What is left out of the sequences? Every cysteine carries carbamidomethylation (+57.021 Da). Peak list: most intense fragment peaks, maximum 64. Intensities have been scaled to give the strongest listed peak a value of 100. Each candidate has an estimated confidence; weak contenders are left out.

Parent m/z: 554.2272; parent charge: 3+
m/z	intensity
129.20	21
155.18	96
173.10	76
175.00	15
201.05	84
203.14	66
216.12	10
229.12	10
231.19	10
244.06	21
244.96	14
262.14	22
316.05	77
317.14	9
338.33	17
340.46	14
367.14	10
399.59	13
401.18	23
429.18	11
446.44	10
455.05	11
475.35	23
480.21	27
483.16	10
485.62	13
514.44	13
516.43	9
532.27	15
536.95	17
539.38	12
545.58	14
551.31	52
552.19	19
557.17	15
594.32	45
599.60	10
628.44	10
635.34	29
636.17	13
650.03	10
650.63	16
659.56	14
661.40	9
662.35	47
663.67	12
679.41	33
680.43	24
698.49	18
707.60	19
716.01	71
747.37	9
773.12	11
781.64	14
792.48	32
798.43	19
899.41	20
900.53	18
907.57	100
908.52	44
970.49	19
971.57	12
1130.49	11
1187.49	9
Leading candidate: VMNEGCATYCHYR, probability 0.99
Mods: only the fixed ones; Theoretical neutral mass: 1659.6592 Da; Precursor error: +0.3 ppm; Share of listed intensity explained: 29%; Cleavages seen: 11 of 12; Precursor neutral mass: 1659.660 Da; Order not shown by the fragments: Y12-R13
Peaks accounted for:
173.10	b3++
203.14	a2
231.19	b2
338.33	y2
475.35	y3
635.34	y4
636.17	y4 13C
662.35	b11++
716.01	y11++
781.64	y12++
798.43	y5
899.41	y6
970.49	y7
971.57	y7 13C
1130.49	y8
1187.49	y9

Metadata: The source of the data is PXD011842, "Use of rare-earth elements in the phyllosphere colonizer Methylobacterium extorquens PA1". organism=Methylorubrum extorquens PA1. Sample conditions: strain: PA1; material: bacterial cells. Digestion was done with trypsin. Mass spectrometer: Orbitrap Fusion. Fragmentation method: HCD. Fragment tolerance: 0.5 m/z.